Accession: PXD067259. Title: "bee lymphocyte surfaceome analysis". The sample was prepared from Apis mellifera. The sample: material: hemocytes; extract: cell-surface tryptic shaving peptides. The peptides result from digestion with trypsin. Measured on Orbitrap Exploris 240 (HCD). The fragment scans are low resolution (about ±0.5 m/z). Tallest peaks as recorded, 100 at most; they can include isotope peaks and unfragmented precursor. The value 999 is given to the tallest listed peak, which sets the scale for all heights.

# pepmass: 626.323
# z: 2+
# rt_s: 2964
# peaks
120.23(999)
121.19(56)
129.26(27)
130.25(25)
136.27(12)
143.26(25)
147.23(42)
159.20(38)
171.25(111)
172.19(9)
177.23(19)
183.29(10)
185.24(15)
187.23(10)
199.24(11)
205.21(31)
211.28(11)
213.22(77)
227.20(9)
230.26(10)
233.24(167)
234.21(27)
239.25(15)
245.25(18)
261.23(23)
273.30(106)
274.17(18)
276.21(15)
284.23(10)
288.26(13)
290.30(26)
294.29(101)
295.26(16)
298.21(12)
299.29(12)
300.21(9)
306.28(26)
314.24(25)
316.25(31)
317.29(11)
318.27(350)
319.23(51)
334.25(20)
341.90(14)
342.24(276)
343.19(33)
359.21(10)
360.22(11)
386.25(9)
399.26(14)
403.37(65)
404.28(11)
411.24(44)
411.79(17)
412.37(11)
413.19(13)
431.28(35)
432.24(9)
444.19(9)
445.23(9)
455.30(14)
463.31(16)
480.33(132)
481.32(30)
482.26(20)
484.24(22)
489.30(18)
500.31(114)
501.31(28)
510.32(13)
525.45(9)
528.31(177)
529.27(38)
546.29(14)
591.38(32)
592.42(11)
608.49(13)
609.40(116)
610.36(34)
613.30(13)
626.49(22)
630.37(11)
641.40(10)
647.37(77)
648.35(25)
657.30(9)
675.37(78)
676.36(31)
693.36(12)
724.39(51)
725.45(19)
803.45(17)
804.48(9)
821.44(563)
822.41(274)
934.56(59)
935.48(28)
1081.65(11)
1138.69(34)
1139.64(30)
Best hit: LGFIPDEWFK [almost certain]
Modifications: none
Theoretical neutral mass: 1250.6336 Da
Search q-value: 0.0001
Protein: ATP synthase subunit b (102654955, A0A7M7GTP4)
Residues: 45-54
Species: Apis mellifera
Order not fixed by the main ion series: none
Peak assignments:
  147.23 y1
  294.29 y2
  480.33 y3
  609.40 y4
  724.39 y5
  821.44 y6
  411.24 y6^2
  934.56 y7
  1138.69 y9
  171.25 b2
  318.27 b3
  431.28 b4
  528.31 b5
  129.26 y1-H2O
  591.38 y4-H2O
  143.26 a2
  290.30 a3
  403.37 a4
  120.23 immonium F
  159.20 immonium W
  432.24 b4 13C
  481.32 y3 13C
  529.27 b5 13C
  592.42 y4-H2O 13C
  610.36 y4 13C
  725.45 y5 13C
  822.41 y6 13C
  935.48 y7 13C
  1139.64 y9 13C